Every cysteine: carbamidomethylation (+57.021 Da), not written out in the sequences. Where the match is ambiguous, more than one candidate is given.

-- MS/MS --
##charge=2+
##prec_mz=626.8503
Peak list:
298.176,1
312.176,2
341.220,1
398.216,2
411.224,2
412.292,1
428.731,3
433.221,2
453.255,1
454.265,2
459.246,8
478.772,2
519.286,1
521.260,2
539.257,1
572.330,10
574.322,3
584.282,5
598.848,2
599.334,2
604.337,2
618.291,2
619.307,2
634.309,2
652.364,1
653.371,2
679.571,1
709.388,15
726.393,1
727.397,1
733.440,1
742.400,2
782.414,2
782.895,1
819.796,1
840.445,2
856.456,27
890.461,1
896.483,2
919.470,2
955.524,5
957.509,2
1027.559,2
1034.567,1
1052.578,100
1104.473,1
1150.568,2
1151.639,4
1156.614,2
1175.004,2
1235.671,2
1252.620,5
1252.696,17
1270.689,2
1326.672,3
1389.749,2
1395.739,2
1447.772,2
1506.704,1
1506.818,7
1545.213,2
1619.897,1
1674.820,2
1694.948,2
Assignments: 312.176 (y2 +HR), 459.246 (y3 +F), 572.330 (y4 +L), 709.388 (y5 +H), 856.456 (y6 +F), 428.731 (y6++), 955.524 (y7 +V), 1052.578 (y8 +P), 1151.639 (y9 +V), 298.176 (b3 +TVP), 1252.696 (precursor), 398.216 (internal FHL)
Best candidate: TVPVFHLFHR
Conf.: firm, 99%
Modifications: none | Molecular formula: C61H89N17O12 | Monoisotopic mass: 1251.6877 Da | Mass error: -1.3 ppm | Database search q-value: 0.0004 | Source protein: Dual E2 ubiquitin-conjugating enzyme/E3 ubiquitin-protein ligase BIRC6 (Birc6, O88738) | Position in protein: 3985-3994 | Protein's organism: Mus musculus | Observed mass: 1251.686 Da | Cleavage: one end was not made by the enzyme | Order taken from the database: H9-R10

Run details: The sample under study is from Mus musculus. The sample: treatment: proximity-dependent biotinylation of Lima1 interactors; extract: anti-biotin antibody enrichment of biotinylated peptides. Digest: trypsin. The instrument in this experiment was timsTOF Pro. Fragments with a clear isotope pattern were recalculated as singly charged ions.